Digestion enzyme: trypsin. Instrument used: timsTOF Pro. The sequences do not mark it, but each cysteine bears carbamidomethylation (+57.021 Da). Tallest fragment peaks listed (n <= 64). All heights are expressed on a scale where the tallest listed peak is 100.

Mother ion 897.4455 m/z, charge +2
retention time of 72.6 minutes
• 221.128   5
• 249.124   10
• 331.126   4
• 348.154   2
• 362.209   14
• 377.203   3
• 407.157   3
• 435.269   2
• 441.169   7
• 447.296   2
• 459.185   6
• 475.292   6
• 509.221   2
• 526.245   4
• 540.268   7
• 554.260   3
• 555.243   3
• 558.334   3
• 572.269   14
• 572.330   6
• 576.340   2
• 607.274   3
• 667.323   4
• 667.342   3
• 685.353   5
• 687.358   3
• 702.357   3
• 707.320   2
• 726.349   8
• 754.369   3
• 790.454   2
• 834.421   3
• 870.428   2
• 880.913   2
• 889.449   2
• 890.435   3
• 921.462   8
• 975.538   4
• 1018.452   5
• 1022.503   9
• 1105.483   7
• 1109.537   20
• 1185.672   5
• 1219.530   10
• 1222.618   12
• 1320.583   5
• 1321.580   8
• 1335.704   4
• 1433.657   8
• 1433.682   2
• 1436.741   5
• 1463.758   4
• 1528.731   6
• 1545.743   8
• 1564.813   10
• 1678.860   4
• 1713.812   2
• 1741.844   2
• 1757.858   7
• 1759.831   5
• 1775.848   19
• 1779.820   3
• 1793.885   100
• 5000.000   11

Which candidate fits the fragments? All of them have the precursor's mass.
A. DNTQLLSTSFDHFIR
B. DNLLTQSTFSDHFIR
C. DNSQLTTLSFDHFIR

The answer is A, DNTQLLSTSFDHFIR. b and y ions that find a matching peak: 16 for A, 9 for B and 7 for C.

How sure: very strong, 99%
Matched peaks: 331.126 -> b3 | 435.269 -> y3 | 441.169 -> b4-H2O | 459.185 -> b4 | 554.260 -> b5-H2O | 555.243 -> b5-NH3 | 572.269 -> b5 | 572.330 -> y4 | 667.342 -> b6-H2O | 685.353 -> b6 | 687.358 -> y5 | 754.369 -> b7-H2O | 834.421 -> y6 | 921.462 -> y7 | 1022.503 -> y8 | 1109.537 -> y9 | 1222.618 -> y10 | 1335.704 -> y11 | 1463.758 -> y12 | 1564.813 -> y13 | 1678.860 -> y14 | 1793.885 -> precursor
Probable second peptide in the scan: TFLLTNSEYWYTEK (2+, m/z 897.94): 249.124 -> b2 | 362.209 -> b3 | 377.203 -> y3 | 475.292 -> b4 | 540.268 -> y4 | 576.340 -> b5 | 726.349 -> y5 | 1018.452 -> y7 | 1105.483 -> y8 | 1219.530 -> y9 | 1320.583 -> y10 | 1433.657 -> y11